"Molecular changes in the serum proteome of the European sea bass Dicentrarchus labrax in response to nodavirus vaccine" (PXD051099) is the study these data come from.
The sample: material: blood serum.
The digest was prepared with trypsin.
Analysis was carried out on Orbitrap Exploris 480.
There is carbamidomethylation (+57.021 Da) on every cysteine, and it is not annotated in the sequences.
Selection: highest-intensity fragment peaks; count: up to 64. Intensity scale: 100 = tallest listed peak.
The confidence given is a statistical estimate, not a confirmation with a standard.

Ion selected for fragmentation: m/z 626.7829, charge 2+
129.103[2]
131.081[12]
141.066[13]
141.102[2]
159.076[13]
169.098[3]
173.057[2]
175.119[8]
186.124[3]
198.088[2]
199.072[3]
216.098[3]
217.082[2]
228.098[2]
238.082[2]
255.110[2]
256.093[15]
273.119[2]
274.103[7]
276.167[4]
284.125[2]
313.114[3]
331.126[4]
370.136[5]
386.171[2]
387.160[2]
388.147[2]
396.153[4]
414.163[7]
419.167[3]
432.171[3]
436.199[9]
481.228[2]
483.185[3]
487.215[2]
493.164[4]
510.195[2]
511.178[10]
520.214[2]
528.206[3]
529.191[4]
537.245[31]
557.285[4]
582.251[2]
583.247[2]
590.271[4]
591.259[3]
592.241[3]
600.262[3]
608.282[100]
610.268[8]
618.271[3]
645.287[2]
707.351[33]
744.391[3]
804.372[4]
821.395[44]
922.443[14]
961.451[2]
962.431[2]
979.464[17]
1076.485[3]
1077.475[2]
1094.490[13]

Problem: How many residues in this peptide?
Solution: Residue count: 12.

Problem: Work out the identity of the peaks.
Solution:
y(1) +R	175.12
y(2) +T	276.17
y(3) +C	436.20
y(4) +T	537.25
y(5) +A	608.28
y(6) +V	707.35
y(7) +N	821.40
y(8) +T	922.44
y(9) +G	979.46
y(10) +D	1094.49
b(2) +GT	159.08
b(3) +D	274.10
b(4) +G	331.13
b(5) +T	432.17
b(7) +NV	645.29
y(3)-NH3	419.17
y(4)-NH3	520.21
y(5)-H2O	590.27
y(5)-NH3	591.26
y(7)-NH3	804.37
y(9)-H2O	961.45
y(9)-NH3	962.43
y(9)-H2O 2+	481.23
y(10)-H2O	1076.49
b(2)-H2O	141.07
b(3)-H2O	256.09
b(4)-H2O	313.11
b(5)-H2O	414.16
b(6)-H2O	528.21
b(6)-NH3	529.19
a(2)	131.08
parent-NH3 2+	618.27
DG internal	173.06
TN-H2O internal	198.09
TD-H2O internal	199.07
TN internal	216.10
TD internal	217.08
GTN-H2O internal	255.11
GTN internal	273.12
DGTN internal	388.15

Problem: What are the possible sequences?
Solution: GTDGTNVATCTR - 0.99

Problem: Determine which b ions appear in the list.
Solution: b2, b3, b4, b5 and b7.

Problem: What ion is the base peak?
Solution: mz=608.282; ion=y(5); description=the last 5 residues (ATCTR), charge 1+